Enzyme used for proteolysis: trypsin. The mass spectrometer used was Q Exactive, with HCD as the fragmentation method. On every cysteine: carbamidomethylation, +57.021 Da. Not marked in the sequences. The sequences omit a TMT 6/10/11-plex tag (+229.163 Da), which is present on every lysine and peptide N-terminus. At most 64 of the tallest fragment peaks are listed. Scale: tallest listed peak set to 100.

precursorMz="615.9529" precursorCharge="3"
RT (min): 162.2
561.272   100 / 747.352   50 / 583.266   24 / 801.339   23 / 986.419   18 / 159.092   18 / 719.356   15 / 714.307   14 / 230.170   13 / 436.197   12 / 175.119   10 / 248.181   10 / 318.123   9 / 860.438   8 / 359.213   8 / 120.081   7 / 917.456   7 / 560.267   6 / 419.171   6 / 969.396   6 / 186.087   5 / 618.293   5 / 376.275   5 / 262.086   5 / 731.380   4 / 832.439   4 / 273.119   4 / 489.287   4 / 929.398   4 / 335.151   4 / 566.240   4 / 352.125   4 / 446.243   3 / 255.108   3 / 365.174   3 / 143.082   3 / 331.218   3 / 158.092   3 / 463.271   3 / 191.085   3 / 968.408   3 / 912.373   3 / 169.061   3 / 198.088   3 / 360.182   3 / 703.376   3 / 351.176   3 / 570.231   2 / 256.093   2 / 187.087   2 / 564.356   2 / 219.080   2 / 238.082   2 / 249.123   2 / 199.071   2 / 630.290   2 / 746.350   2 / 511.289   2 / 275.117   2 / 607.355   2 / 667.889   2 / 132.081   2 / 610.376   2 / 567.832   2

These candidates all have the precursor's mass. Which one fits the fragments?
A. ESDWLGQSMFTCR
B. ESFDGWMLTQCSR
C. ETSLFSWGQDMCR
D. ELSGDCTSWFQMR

A fits best. Count of matched b and y ions: 14 for A, 3 for B, 3 for C and 3 for D.

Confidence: firm, 99%
Peak labels: 175.119 y1+; 335.151 y2+; 436.197 y3+; 583.266 y4+; 714.307 y5+; 801.339 y6+; 929.398 y7+; 986.419 y8+; 359.213 b1+; 446.243 b2+; 561.272 b3+; 747.352 b4+; 860.438 b5+; 917.456 b6+; 158.092 y1-NH3+; 318.123 y2-NH3+; 419.171 y3-NH3+; 566.240 y4-NH3+; 912.373 y7-NH3+; 968.408 y8-H2O+; 969.396 y8-NH3+; 331.218 a1+; 719.356 a4+; 832.439 a5+; 186.087 internal-GQ; 191.085 internal-SM-CO; 219.080 internal-SM; 249.123 internal-FT; 255.108 internal-GQS-H2O; 262.086 internal-TC; 273.119 internal-GQS; 120.081 imm(F); 159.092 imm(W); 230.170 intact tag